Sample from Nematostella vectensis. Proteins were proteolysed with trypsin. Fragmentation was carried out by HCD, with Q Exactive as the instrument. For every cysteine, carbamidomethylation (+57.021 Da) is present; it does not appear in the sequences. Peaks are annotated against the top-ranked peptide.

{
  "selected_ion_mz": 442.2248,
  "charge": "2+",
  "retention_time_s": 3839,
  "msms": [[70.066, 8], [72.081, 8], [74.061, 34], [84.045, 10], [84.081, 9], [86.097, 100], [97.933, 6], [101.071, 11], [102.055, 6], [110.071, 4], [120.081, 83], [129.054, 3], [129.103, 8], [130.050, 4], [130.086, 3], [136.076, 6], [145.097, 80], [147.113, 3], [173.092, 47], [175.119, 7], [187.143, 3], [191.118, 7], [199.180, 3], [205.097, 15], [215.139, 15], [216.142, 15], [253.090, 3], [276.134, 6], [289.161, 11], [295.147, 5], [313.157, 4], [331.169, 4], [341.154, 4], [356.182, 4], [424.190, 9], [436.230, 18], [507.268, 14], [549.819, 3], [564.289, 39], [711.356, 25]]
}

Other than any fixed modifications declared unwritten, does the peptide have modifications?
None.

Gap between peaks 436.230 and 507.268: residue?
The residue mass of alanine (A) is 71.037, which matches the gap of 71.038.

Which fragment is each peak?
175.119 y1
289.161 y3
436.230 y4
507.268 y5
564.289 y6
711.356 y7
356.182 y7(2+)
173.092 b2
74.061 a1
145.097 a2
205.097 int. FG
276.134 int. AFG
120.081 imm(F)

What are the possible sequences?
TAFGAFGGR, 99%

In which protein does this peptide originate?
Uncharacterized protein (NEMVEDRAFT_v1g188937, A7SEN0), residues 15 to 23.

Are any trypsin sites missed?
Zero missed sites.

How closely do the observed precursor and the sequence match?
Calculated m/z 442.2247 implies an error of +0.3 ppm.